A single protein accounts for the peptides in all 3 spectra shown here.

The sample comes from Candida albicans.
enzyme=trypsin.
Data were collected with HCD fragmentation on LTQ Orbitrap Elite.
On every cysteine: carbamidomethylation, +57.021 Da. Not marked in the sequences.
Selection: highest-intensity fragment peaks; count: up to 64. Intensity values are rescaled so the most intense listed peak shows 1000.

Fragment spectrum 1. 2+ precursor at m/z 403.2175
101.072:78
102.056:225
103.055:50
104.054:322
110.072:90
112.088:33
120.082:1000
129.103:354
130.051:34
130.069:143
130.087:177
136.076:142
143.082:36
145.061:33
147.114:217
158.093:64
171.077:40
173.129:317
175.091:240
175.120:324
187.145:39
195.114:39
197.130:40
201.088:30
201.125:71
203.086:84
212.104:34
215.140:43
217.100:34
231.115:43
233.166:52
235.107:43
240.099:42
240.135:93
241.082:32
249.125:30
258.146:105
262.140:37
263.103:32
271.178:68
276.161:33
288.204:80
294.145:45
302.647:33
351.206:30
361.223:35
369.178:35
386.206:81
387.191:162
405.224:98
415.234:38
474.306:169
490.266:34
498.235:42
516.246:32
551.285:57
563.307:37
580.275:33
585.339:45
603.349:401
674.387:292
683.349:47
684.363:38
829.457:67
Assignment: MAESVLR
Confidence: 99%
Fragment annotation:
101.072:78 [?]
102.056:225 [imm(E)]
103.055:50 [?]
104.054:322 [imm(M)]
110.072:90 [?]
112.088:33 [imm(R-NH3)]
120.082:1000 [?]
129.103:354 [?]
130.051:34 [?]
130.069:143 [?]
130.087:177 [?]
136.076:142 [?]
143.082:36 [?]
145.061:33 [?]
147.114:217 [?]
158.093:64 [y1-NH3]
171.077:40 [?]
173.129:317 [?]
175.091:240 [a2]
175.120:324 [y1]
187.145:39 [?]
195.114:39 [?]
197.130:40 [?]
201.088:30 [?]
201.125:71 [?]
203.086:84 [b2]
212.104:34 [?]
215.140:43 [?]
217.100:34 [?]
231.115:43 [?]
233.166:52 [?]
235.107:43 [?]
240.099:42 [?]
240.135:93 [?]
241.082:32 [?]
249.125:30 [?]
258.146:105 [?]
262.140:37 [?]
263.103:32 [?]
271.178:68 [y2-NH3]
276.161:33 [?]
288.204:80 [y2]
294.145:45 [?]
302.647:33 [?]
351.206:30 [?]
361.223:35 [?]
369.178:35 [?]
386.206:81 [?]
387.191:162 [int. AESV]
405.224:98 [?]
415.234:38 [?]
474.306:169 [y4]
490.266:34 [?]
498.235:42 [?]
516.246:32 [?]
551.285:57 [?]
563.307:37 [?]
580.275:33 [?]
585.339:45 [y5-H2O]
603.349:401 [y5]
674.387:292 [y6]
683.349:47 [?]
684.363:38 [?]
829.457:67 [?]

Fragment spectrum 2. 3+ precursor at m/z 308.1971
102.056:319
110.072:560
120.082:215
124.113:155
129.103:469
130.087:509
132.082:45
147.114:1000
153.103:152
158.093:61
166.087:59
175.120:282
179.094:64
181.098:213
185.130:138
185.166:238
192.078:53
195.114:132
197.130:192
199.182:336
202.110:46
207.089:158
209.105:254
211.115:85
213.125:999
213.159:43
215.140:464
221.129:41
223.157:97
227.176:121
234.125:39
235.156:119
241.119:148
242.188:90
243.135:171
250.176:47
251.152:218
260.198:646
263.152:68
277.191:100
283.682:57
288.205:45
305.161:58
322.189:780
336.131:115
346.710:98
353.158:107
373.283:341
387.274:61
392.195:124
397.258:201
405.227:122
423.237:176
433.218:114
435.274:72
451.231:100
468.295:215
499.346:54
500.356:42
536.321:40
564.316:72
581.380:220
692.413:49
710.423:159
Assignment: VLELAHLK
Confidence: 99%
Fragment annotation:
102.056:319 [imm(E)]
110.072:560 [imm(H)]
120.082:215 [?]
124.113:155 [?]
129.103:469 [y1-H2O]
130.087:509 [y1-NH3]
132.082:45 [?]
147.114:1000 [y1]
153.103:152 [?]
158.093:61 [?]
166.087:59 [?]
175.120:282 [?]
179.094:64 [?]
181.098:213 [?]
185.130:138 [?]
185.166:238 [a2]
192.078:53 [?]
195.114:132 [?]
197.130:192 [?]
199.182:336 [?]
202.110:46 [?]
207.089:158 [?]
209.105:254 [?]
211.115:85 [?]
213.125:999 [?]
213.159:43 [b2]
215.140:464 [?]
221.129:41 [?]
223.157:97 [?]
227.176:121 [?]
234.125:39 [?]
235.156:119 [?]
241.119:148 [?]
242.188:90 [y2-H2O]
243.135:171 [?]
250.176:47 [?]
251.152:218 [?]
260.198:646 [y2]
263.152:68 [?]
277.191:100 [?]
283.682:57 [?]
288.205:45 [?]
305.161:58 [?]
322.189:780 [int. LAH]
336.131:115 [?]
346.710:98 [y6-H2O++]
353.158:107 [?]
373.283:341 [?]
387.274:61 [?]
392.195:124 [?]
397.258:201 [y3]
405.227:122 [?]
423.237:176 [?]
433.218:114 [?]
435.274:72 [int. LAHL]
451.231:100 [int. ELAH]
468.295:215 [y4]
499.346:54 [?]
500.356:42 [?]
536.321:40 [?]
564.316:72 [?]
581.380:220 [y5]
692.413:49 [y6-H2O]
710.423:159 [y6]

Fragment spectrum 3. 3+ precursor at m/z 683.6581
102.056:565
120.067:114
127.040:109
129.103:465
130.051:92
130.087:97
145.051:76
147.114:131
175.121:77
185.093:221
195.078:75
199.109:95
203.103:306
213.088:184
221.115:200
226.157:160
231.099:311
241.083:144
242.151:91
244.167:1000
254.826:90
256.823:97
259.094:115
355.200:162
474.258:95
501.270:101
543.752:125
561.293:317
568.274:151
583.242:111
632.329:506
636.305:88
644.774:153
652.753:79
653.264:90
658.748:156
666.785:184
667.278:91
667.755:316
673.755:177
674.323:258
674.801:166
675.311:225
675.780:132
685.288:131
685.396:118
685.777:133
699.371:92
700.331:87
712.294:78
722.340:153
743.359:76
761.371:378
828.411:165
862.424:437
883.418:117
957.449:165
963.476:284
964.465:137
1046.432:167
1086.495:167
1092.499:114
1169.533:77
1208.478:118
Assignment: KKDEPTEEETTEASTEPK
Confidence: 99%
Fragment annotation:
102.056:565 [imm(E)]
120.067:114 [?]
127.040:109 [?]
129.103:465 [b2++]
130.051:92 [?]
130.087:97 [y1-NH3]
145.051:76 [?]
147.114:131 [y1]
175.121:77 [?]
185.093:221 [int. TT-H2O]
195.078:75 [?]
199.109:95 [int. PT]
203.103:306 [int. TT]
213.088:184 [int. TE-H2O]
221.115:200 [?]
226.157:160 [y2-H2O]
231.099:311 [int. TE]
241.083:144 [int. EE-H2O]
242.151:91 [?]
244.167:1000 [y2]
254.826:90 [?]
256.823:97 [?]
259.094:115 [int. EE]
355.200:162 [b3-NH3]
474.258:95 [y4]
501.270:101 [b4]
543.752:125 [b9++]
561.293:317 [y5]
568.274:151 [?]
583.242:111 [?]
632.329:506 [y6]
636.305:88 [?]
644.774:153 [?]
652.753:79 [?]
653.264:90 [?]
658.748:156 [?]
666.785:184 [y12-H2O++]
667.278:91 [y12-NH3++]
667.755:316 [?]
673.755:177 [?]
674.323:258 [?]
674.801:166 [?]
675.311:225 [?]
675.780:132 [?]
685.288:131 [?]
685.396:118 [?]
685.777:133 [?]
699.371:92 [b6]
700.331:87 [b12-H2O++]
712.294:78 [?]
722.340:153 [?]
743.359:76 [y7-H2O]
761.371:378 [y7]
828.411:165 [b7]
862.424:437 [y8]
883.418:117 [?]
957.449:165 [b8]
963.476:284 [y9]
964.465:137 [?]
1046.432:167 [?]
1086.495:167 [b9]
1092.499:114 [y10]
1169.533:77 [b10-H2O]
1208.478:118 [?]

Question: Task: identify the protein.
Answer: Multiple drug resistance-associated protein-like transporter 1 (MLT1, Q5A762).